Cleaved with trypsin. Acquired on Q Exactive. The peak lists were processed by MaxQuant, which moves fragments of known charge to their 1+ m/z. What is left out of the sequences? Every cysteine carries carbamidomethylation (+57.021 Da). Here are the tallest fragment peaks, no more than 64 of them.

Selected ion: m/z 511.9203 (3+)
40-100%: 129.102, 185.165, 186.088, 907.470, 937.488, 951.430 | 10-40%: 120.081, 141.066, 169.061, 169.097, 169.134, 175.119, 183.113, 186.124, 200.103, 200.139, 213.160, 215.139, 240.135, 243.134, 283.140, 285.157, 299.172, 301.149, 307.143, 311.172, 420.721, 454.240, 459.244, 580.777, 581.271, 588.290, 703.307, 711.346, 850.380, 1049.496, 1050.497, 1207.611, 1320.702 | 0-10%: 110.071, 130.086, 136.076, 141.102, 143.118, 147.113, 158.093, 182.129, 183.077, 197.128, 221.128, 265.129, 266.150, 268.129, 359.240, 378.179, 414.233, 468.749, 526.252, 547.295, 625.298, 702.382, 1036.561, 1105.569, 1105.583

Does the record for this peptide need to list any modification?
No modifications to list.

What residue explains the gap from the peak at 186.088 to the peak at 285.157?
The distance between the peaks is 99.069, which fits the residue mass of valine (V), 99.068.

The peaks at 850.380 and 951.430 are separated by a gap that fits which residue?
Taking the difference yields 101.050, in agreement with threonine (T), residue mass 101.048.

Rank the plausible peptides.
  ANVAQVTFDEFHR: very high, 99%

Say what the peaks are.
110.07 = immonium H, 120.08 = immonium F, 158.09 = a2, 169.06 = b2-NH3, 175.12 = y1, 186.09 = b2, 268.13 = b3-NH3, 285.16 = b3, 299.17 = VAQ internal, 459.24 = y3, 580.78 = y9-H2O++, 581.27 = y9-NH3++, 588.29 = y4, 625.30 = y10++, 703.31 = y5, 850.38 = y6, 951.43 = y7, 1050.50 = y8

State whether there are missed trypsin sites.
None present.

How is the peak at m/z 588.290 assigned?
For m/z 588.290, the assignment is y4: the last 4 residues (EFHR), charge 1+.

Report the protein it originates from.
Major vault protein (NEMVEDRAFT_v1g238247, A7RH80), residues 659 to 671.

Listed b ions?
b2 and b3.